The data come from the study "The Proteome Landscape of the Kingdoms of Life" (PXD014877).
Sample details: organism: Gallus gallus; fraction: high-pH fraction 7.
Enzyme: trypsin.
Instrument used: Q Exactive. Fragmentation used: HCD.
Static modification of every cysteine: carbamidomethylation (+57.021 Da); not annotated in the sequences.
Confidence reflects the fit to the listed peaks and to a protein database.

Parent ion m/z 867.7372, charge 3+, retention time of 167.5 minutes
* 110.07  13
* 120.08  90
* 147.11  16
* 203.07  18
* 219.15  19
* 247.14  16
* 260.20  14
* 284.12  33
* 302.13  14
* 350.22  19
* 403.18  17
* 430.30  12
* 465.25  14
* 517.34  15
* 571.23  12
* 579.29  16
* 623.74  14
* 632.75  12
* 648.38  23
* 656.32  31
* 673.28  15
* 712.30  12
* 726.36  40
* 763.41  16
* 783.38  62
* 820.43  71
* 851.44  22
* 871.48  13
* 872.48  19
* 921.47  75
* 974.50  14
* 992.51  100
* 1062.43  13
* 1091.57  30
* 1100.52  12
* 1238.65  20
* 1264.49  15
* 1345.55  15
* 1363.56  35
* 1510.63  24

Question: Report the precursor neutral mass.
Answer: Result 2600.190 Da; calc: (m/z − 1.00728) × 3.

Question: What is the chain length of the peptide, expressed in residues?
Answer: Number of residues: 25.

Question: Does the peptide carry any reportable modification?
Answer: No, none to report.

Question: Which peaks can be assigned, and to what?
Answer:
immonium H	110.07
immonium F	120.08
y1	147.11
b2	203.07
int. VF-CO	219.15
int. VF	247.14
y2	260.20
b3-H2O	284.12
b3	302.13
b4	403.18
y4	430.30
y5	517.34
b12-H2O++	623.74
b12++	632.75
y6	648.38
b13-H2O++	673.28
y7	763.41
y8	820.43
y9	921.47
y10-H2O	974.50
y10	992.51
b10	1062.43
y11	1091.57
y12	1238.65
b12	1264.49
b13-H2O	1345.55
b13	1363.56
b14	1510.63

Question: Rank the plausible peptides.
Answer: DSVTCAGFSHDSVFVATGDMSGLIK
Reliability: 0.99
Other possibilities: -

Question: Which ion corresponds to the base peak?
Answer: m/z 992.51: y10, the last 10 residues (ATGDMSGLIK), charge 1+.

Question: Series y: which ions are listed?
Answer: y1, y2, y4, y5, y6, y7, y8, y9, y10, y11 and y12.

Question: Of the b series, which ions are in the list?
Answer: b2, b3, b4, b10, b12, b13 and b14.

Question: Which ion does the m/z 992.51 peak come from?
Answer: The ion y10 gives the peak at m/z 992.51; it corresponds to the last 10 residues (ATGDMSGLIK), charge 1+.